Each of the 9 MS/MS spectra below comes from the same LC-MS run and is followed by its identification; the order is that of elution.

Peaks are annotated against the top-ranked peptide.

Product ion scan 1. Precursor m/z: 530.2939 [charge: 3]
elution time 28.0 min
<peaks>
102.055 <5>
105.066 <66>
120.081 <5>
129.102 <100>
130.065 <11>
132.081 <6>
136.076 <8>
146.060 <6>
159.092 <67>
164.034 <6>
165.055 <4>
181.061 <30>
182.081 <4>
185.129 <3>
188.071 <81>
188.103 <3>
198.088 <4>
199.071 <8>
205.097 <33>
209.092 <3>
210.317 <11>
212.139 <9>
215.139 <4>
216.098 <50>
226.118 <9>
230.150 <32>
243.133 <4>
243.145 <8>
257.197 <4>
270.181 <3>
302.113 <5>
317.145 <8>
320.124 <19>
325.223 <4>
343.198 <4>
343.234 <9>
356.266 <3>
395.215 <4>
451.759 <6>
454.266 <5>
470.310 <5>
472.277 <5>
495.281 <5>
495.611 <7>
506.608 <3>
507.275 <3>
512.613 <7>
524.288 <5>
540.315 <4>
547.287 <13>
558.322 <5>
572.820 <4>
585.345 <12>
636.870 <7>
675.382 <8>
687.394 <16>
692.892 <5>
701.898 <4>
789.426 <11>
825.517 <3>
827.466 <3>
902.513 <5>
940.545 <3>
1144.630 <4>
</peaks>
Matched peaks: y1 +W 205.097, y2 +D 320.124, y4 +KV 547.287, y5 +K 675.382, y6 +N 789.426, y6 2+ 395.215, y7 +I 902.513, y7 2+ 451.759, y9 +IE 1144.630, y9 2+ 572.820, y10 2+ +K 636.870, y11 2+ +T 687.394, b2 +SQ 216.098, b3 +T 317.145, b5 +KI 558.322, b12 2+ 692.892, y2-H2O 302.113, y8-H2O 2+ 507.275, b2-H2O 198.088, b2-NH3 199.071, b5-H2O 540.315, a2 188.103, precursor-H2O 3+ 524.288, int TKI-H2O 325.223, int KVD 343.198, int TKI 343.234, int KKV 356.266, int NKKV 470.310, int TKIE 472.277, immonium E 102.055, immonium W 159.092
Leading candidate: SQTKIEINKKVDW
Match probability: 0.99

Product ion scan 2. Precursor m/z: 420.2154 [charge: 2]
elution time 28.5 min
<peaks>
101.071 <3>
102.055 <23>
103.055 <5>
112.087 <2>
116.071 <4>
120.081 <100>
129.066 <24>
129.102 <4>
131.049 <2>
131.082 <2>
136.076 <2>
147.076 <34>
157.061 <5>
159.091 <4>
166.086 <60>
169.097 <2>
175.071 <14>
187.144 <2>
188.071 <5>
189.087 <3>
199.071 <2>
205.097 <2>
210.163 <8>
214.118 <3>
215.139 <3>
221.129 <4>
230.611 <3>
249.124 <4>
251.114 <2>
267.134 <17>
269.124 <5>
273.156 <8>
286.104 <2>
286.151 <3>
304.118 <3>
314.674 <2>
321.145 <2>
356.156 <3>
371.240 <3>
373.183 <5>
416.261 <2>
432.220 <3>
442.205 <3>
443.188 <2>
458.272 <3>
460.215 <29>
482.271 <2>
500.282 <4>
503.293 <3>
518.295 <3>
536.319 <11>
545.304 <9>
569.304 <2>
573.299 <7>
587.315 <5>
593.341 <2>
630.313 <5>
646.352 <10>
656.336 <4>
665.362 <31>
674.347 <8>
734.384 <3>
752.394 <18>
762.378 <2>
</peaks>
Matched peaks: y1 +F 166.086, y2 +T 267.134, y4 +RI 536.319, y5 +E 665.362, y6 +S 752.394, b2 +SS 175.071, b4 +ER 460.215, b4 2+ 230.611, b5 +I 573.299, b6 +T 674.347, y2-H2O 249.124, y6-H2O 734.384, b2-H2O 157.061, b3-H2O 286.104, b4-H2O 442.205, b4-NH3 443.188, b6-H2O 656.336, a2 147.076, a4 432.220, a5 545.304, a6 646.352, int IT-CO 187.144, int IT 215.139, int ER 286.151, int RIT 371.240, int SER 373.183, int ERIT 500.282, immonium E 102.055, immonium R-NH3 112.087, immonium F 120.081
Leading candidate: SSERITF
Match probability: 0.99

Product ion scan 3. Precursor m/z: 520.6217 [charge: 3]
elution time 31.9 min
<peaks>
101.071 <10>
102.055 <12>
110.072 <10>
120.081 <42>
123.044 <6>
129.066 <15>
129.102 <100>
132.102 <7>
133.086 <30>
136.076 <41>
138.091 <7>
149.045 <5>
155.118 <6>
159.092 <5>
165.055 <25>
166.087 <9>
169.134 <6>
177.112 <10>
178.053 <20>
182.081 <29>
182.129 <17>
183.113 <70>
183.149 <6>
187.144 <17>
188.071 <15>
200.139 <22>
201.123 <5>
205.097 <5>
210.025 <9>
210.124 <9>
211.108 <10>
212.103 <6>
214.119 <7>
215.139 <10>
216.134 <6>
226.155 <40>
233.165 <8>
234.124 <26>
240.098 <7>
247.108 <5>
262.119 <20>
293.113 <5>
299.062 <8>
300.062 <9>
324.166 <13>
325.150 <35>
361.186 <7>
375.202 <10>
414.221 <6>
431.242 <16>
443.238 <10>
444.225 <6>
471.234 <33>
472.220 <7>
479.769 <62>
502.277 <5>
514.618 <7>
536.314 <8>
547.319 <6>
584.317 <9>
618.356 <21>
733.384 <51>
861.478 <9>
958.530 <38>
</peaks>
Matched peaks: y1 +L 132.102, y5 547.319, y6 +A 618.356, y7 +D 733.384, y8 +K 861.478, y8 2+ 431.242, y9 +P 958.530, y9 2+ 479.769, y10 2+ +I 536.314, y2-H2O 215.139, b2-H2O 210.124, b2-NH3 211.108, b3-H2O 324.166, b3-NH3 325.150, b4-H2O 471.234, b4-NH3 472.220, b5-H2O 584.317, a1 101.071, a2 200.139, precursor-H2O 3+ 514.618, int VNF 361.186, int NFI 375.202, immonium F 120.081
Leading candidate: QVNFIPKDASRATL
Match probability: 0.99

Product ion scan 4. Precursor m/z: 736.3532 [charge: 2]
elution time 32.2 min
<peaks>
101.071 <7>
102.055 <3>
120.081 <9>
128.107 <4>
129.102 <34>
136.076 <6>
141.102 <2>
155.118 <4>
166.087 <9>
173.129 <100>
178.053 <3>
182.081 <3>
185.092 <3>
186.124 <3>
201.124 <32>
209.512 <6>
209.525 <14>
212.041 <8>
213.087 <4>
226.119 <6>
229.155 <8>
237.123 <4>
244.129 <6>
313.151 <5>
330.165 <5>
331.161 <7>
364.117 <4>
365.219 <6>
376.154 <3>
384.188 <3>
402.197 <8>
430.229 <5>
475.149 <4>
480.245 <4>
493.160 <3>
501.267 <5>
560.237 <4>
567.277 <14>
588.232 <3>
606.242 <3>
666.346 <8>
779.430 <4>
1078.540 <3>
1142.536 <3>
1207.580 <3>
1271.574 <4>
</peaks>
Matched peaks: y1 +F 166.087, y2 +A 237.123, y3 +K 365.219, y4 +D 480.245, y5 +S 567.277, y6 +V 666.346, y7 +I 779.430, y10 +TDM[+15.9949] 1142.536, y11 +E 1271.574, b2 +TV 201.124, b3 +E 330.165, y10-CH4SO 1078.540, y11-CH4SO 1207.580, a2 173.129, int DK 244.129, int SDK-H2O 313.151, int SDK 331.161, int TDM[+15.9949] 364.117, int DM[+15.9949]I 376.154, int SDKA 402.197, int VSDK 430.229, int ETDM[+15.9949] 493.160, immonium E 102.055, immonium F 120.081
Leading candidate: TVETDM[+15.9949]IVSDKAF
Match probability: 0.99

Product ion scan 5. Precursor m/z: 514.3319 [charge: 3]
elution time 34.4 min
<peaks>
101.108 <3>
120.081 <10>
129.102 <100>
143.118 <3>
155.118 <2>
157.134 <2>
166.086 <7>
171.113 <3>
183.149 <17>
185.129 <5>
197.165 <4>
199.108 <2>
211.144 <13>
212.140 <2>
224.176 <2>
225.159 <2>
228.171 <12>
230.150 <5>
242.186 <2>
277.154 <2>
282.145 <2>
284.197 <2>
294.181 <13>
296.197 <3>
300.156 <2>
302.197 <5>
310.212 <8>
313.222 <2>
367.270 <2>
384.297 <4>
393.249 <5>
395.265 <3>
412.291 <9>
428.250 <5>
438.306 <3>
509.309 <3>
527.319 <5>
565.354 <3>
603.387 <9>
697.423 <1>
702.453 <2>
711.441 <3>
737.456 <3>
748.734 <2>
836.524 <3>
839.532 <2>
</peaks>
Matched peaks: y1 +F 166.086, y2 +K 294.181, y3 +V 393.249, y5 +PI 603.387, y5 2+ 302.197, y6 +V 702.453, y10 2+ 565.354, b2 +KL 242.186, b3 +A 313.222, b4 +V 412.291, b7 +PTT 711.441, b8 +K 839.532, y2-NH3 277.154, b2-H2O 224.176, b2-NH3 225.159, b3-NH3 296.197, b4-NH3 395.265, a1 101.108, a4 384.297, int PTT-H2O 282.145, int LAV 284.197, int PTT 300.156, int VPI 310.212, int PTTK 428.250, int KVPI 438.306, int PTTKV 527.319, immonium F 120.081
Leading candidate: KLAVPTTKVPIVKF
Match probability: 0.99

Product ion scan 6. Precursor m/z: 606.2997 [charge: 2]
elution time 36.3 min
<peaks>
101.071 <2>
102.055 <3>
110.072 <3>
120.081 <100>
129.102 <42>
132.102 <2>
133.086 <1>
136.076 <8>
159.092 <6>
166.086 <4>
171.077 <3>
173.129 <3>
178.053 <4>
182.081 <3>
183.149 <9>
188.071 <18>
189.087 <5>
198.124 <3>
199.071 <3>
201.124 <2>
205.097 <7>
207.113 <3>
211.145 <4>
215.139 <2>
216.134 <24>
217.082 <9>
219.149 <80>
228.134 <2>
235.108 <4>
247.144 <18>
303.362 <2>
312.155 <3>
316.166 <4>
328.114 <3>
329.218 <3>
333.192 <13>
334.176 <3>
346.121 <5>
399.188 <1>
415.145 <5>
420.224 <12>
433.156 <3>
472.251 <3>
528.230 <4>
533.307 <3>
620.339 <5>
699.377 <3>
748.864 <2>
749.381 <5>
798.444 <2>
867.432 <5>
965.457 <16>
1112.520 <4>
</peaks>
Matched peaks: y1 +W 205.097, y2 +K 333.192, y3 +S 420.224, y4 +L 533.307, y5 +S 620.339, y6 +E 749.381, y8 +SE 965.457, y9 +F 1112.520, b2 +VF 247.144, b3 +S 334.176, b3-H2O 316.166, a2 219.149, int SL-CO 173.129, int SE-CO 189.087, int SK-H2O 198.124, int SE-H2O 199.071, int SL 201.124, int FS-CO 207.113, int SK 216.134, int SE 217.082, int FS 235.108, int SEE-H2O 328.114, int LSK 329.218, int SEE 346.121, int SEES 433.156, immonium E 102.055, immonium F 120.081, immonium W 159.092
Leading candidate: VFSEESLSKW
Match probability: 0.99

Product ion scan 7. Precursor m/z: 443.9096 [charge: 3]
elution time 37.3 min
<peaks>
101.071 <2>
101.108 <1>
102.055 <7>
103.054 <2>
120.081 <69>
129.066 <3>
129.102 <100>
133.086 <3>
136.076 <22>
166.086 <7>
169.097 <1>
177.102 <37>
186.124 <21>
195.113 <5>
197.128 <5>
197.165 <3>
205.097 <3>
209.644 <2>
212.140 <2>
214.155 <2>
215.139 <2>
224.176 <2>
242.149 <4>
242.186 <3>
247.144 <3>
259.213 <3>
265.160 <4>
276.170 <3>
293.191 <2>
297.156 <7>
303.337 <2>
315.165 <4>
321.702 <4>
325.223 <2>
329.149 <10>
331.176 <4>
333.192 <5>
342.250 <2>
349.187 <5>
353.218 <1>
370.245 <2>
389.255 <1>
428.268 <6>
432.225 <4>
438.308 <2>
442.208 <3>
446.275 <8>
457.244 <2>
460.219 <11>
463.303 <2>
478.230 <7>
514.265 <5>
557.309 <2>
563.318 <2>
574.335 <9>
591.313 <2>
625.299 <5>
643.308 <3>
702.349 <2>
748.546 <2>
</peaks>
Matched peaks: y1 +F 166.086, y2 +Y 329.149, y3 +K 457.244, y4 +G 514.265, y5 +E 643.308, y9 2+ 563.318, b2 +GF 205.097, b3 +K 333.192, b4 +I 446.275, b5 +Q 574.335, y5-H2O 625.299, b4-H2O 428.268, b5-NH3 557.309, a2 177.102, int GK 186.124, int IQ-CO 214.155, int IQ 242.149, int KI 242.186, int FK 276.170, int EGK-H2O 297.156, int EGK 315.165, int GKY 349.187, int KIQ 370.245, int FKI 389.255, int EGKY 478.230, immonium Q 101.071, immonium K 101.108, immonium E 102.055, immonium F 120.081, immonium Y 136.076
Leading candidate: GFKIQIEGKYF
Match probability: 0.99

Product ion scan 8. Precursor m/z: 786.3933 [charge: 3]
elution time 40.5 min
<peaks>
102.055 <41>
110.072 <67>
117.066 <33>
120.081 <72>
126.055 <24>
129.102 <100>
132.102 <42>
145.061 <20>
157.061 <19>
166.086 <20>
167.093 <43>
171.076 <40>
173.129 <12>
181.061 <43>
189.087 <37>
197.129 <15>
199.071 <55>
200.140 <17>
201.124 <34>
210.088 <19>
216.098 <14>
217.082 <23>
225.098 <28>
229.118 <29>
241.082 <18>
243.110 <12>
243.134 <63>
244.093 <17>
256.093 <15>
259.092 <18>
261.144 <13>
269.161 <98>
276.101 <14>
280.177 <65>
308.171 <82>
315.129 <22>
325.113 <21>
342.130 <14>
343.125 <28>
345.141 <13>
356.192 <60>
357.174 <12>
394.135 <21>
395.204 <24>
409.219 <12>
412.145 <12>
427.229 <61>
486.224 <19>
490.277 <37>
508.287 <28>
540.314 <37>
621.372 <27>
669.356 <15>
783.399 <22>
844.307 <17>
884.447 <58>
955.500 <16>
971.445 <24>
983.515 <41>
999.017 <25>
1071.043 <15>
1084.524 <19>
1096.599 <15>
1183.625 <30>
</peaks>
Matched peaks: y1 +L 132.102, y2 +H 269.161, y3 +S 356.192, y4 +A 427.229, y5 +I 540.314, y6 +E 669.356, y7 +N 783.399, y8 +T 884.447, y9 +V 983.515, y10 +L 1096.599, y11 +S 1183.625, y18 2+ 955.500, y19 2+ +S 999.017, y21 2+ +GS 1071.043, b2 +ES 217.082, y4-H2O 409.219, b2-H2O 199.071, b3-H2O 256.093, b4-H2O 343.125, b9-H2O 844.307, a1 102.055, a2 189.087, int SG-CO 117.066, int SG 145.061, int SL-CO 173.129, int AK 200.140, int SL 201.124, int TN 216.098, int SH 225.098, int NQ 243.110, int EI 243.134, int NE 244.093, int TNE 345.141, int NEI 357.174, immonium H 110.072
Leading candidate: ESGSSGDNQLAKSLVTNEIASHL
Match probability: 0.99

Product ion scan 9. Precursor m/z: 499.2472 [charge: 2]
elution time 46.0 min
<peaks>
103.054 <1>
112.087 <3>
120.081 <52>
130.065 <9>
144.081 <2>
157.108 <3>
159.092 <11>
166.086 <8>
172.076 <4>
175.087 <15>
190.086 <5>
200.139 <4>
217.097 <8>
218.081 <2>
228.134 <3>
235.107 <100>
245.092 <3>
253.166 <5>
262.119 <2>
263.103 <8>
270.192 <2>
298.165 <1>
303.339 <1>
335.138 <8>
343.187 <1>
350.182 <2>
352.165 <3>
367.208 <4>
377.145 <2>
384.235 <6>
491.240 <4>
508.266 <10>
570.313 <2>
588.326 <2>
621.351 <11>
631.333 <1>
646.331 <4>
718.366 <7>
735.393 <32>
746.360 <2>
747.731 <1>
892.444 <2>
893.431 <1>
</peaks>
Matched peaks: y1 +F 166.086, y2 +W 352.165, y3 +R 508.266, y4 +L 621.351, y5 +N 735.393, b2 +DF 263.103, b3 +N 377.145, b5 +LR 646.331, y3-NH3 491.240, y5-NH3 718.366, b2-H2O 245.092, a2 235.107, int NL-CO 200.139, int NL 228.134, int FN 262.119, int LR 270.192, int RW 343.187, int NLR 384.235, int NLRW 570.313, immonium R-NH3 112.087, immonium F 120.081, immonium W 159.092
Leading candidate: DFNLRWF
Match probability: 0.99

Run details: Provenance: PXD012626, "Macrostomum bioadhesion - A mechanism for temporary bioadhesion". Sample from Macrostomum lignano. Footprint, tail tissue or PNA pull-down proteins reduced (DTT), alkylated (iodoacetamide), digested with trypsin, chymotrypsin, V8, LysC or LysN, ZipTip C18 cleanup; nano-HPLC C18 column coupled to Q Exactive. Conditions of this sample: strain: DV1; material: adhesive footprints. The sample was digested using chymotrypsin. Spectra from Q Exactive, fragmentation method HCD.